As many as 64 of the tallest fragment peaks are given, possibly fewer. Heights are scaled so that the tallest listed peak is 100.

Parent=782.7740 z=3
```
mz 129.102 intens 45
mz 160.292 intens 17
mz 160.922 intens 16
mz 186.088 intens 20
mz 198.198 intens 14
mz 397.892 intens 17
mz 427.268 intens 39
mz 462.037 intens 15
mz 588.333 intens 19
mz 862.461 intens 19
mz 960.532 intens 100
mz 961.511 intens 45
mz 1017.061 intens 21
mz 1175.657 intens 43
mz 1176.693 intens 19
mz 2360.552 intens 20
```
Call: GQKLPVFSGSGLPHAQLAAQIAR
Confidence in the match: 0.60
Observed mass: 2345.300 Da
Fragment annotation:
```
mz 129.102 intens 45 (?)
mz 160.292 intens 17 (?)
mz 160.922 intens 16 (?)
mz 186.088 intens 20 (b2)
mz 198.198 intens 14 (?)
mz 397.892 intens 17 (?)
mz 427.268 intens 39 (b4)
mz 462.037 intens 15 (?)
mz 588.333 intens 19 (y11²⁺)
mz 862.461 intens 19 (y17²⁺)
mz 960.532 intens 100 (y19²⁺)
mz 961.511 intens 45 (?)
mz 1017.061 intens 21 (y20²⁺)
mz 1175.657 intens 43 (y11)
mz 1176.693 intens 19 (?)
mz 2360.552 intens 20 (?)
```

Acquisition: Material from Eubacterium maltosivorans was analysed. Recorded for this sample: material: cells; medium: basal medium with 2.5 g/L peptone and 2.5 g/L yeast extract; treatment: betaine; dose: 20 mM; time: late exponential phase. Protease for the digest: trypsin. Tandem mass spectra were obtained on Orbitrap Exploris 480 by means of HCD fragmentation.